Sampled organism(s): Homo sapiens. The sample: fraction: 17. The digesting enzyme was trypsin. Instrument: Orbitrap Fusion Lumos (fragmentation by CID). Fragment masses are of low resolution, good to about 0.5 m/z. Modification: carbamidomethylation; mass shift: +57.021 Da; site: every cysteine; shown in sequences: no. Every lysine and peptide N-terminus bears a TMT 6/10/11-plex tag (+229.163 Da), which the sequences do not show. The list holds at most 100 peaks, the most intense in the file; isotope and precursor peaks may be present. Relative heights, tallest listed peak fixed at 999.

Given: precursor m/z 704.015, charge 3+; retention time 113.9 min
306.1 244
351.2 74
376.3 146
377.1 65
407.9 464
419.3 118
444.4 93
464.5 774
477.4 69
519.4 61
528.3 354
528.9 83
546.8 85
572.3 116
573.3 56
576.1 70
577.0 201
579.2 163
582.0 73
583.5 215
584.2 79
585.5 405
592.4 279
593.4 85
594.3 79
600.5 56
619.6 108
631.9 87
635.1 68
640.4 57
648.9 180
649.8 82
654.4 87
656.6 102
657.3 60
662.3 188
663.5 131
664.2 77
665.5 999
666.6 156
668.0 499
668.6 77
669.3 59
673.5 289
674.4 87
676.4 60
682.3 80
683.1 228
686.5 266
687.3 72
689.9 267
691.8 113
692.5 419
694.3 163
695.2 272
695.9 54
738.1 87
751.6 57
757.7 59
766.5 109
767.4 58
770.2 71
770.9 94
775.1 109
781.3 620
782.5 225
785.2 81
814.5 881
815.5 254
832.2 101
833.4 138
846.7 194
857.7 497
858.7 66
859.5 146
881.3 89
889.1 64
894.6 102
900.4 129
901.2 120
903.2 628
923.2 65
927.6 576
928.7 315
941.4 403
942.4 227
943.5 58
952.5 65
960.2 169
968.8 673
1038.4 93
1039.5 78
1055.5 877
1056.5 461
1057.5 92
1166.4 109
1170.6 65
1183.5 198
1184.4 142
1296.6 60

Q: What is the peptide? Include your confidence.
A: TIQELLQNCSDCLMR
How sure: 99%

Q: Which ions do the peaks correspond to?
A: 306.1 y2, 407.9 b5++, 419.3 y3, 444.4 b2, 464.5 b6++, 528.3 y8++ or b7++, 572.3 b3, 573.3 b3 isotope, 579.2 y4, 585.5 b8++, 592.4 y9++, 648.9 y10++, 656.6 b9-H2O++, 665.5 b9++, 694.3 y5, 766.5 b11++, 781.3 y6, 782.5 y6 isotope, 814.5 b5, 815.5 b5 isotope, 846.7 b12++, 903.2 b13++, 927.6 b6, 928.7 b6 isotope, 941.4 y7, 942.4 y7 isotope, 968.8 b14++, 1038.4 y8-NH3, 1039.5 y8-NH3 isotope, 1055.5 y8, 1056.5 y8 isotope, 1183.5 y9, 1184.4 y9 isotope, 1296.6 y10

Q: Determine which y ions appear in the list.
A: y2, y3, y4, y5, y6, y7, y8, y9 and y10.

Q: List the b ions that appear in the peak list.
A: b2, b3, b5, b6, b8, b9, b11, b12, b13 and b14.

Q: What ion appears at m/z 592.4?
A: Peak m/z 592.4 -> y9++: the last 9 residues (QNCSDCLMR), charge 2+.

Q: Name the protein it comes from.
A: Desmoplakin (DSP, P15924), residues 70 to 84.